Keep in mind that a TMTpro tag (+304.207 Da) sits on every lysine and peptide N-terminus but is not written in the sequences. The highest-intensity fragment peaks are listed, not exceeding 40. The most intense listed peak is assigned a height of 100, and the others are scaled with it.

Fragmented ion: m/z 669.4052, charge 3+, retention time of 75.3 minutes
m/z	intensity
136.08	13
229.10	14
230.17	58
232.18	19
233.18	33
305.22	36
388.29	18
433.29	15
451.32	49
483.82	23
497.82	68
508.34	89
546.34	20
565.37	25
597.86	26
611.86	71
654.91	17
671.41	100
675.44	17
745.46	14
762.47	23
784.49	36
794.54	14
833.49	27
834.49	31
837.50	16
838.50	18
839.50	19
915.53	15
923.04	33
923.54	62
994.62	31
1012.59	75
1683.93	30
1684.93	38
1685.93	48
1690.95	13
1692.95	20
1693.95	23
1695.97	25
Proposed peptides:
- GKAEPMIYGK | near certain
Formula: C73[13C]21H155N15[15N]6O23S | Precursor mass error: +4.3 ppm | Share of listed intensity explained: 49% | Bond coverage: 8 of 9 | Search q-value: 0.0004 | Order not fixed by the main ion series: G1-K2
Assignments:
136.08	13	imm. Y
229.10	14	PM internal
230.17	58	?
232.18	19	?
233.18	33	?
305.22	36	whole tag
388.29	18	?
433.29	15	b3^2
451.32	49	y1
483.82	23	?
497.82	68	b4^2
508.34	89	y2
546.34	20	b5^2
565.37	25	?
597.86	26	?
611.86	71	b6^2
654.91	17	?
671.41	100	y3
675.44	17	?
745.46	14	?
762.47	23	?
784.49	36	y4
794.54	14	b2
833.49	27	?
834.49	31	?
837.50	16	?
838.50	18	?
839.50	19	?
915.53	15	y5
923.04	33	?
923.54	62	?
994.62	31	b4
1012.59	75	y6
1683.93	30	?
1684.93	38	?
1685.93	48	?
1690.95	13	?
1692.95	20	?
1693.95	23	?
1695.97	25	?

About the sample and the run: The analysed material came from Mus musculus. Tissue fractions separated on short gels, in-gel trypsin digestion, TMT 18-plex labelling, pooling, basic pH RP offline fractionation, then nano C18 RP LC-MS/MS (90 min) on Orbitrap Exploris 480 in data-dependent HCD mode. Protease: trypsin. For these measurements the instrument was Orbitrap Exploris 480 and fragmentation was done by HCD.